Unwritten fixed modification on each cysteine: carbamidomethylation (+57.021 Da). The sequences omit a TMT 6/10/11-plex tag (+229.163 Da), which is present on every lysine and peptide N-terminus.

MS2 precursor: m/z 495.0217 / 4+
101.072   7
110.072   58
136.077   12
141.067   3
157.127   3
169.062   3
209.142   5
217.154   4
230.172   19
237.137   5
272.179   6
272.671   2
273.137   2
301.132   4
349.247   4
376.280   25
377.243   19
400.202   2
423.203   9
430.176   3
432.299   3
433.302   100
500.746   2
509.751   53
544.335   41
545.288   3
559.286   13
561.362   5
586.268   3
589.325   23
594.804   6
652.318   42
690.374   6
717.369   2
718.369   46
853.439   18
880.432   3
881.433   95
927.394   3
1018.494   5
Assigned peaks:
- y1, 376.28
- y2, 433.30
- y2++, 217.15
- y3, 561.36
- b1, 377.24
- b3, 589.33
- b4, 718.37
- b5, 881.43
- b6, 1018.49
- b6++, 509.75
- b7++, 559.29
- b8++, 594.80
- b9++, 652.32
- y3-NH3, 544.34
- y3-NH3++, 272.67
- b6-H2O++, 500.75
- a1, 349.25
- a4, 690.37
- a5, 853.44
- int. HV-CO, 209.14
- int. HV, 237.14
- int. YH-CO, 273.14
- int. YH, 301.13
- int. YHV, 400.20
- int. HVAD, 423.20
- int. EYH, 430.18
- immonium Q, 101.07
- immonium H, 110.07
- immonium Y, 136.08
- whole tag, 230.17
Top candidate: FPDEYHVADLQGK [almost certain]
Monoisotopic mass: 1976.0409 Da
Error: +8.5 ppm
Matched intensity: 95%
Bond coverage: 11 of 12
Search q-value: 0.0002
Source protein: Trigger factor 1 (tig1, Q24SJ8)
Position in protein: 219-231
Species: Desulfitobacterium hafniense
Precursor neutral mass: 1976.058 Da
Residues the ladder does not order: P2-D3

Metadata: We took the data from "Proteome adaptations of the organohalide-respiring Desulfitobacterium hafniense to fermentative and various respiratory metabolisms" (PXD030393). The biological source of the sample is Desulfitobacterium hafniense DCB-2. Sample details: strain: DCB-2; material: cells; extract: OFF-Gel peptide fraction; fraction: 02. Proteolytic enzyme: trypsin. MS instrument: Orbitrap Fusion Lumos | fragmentation: HCD.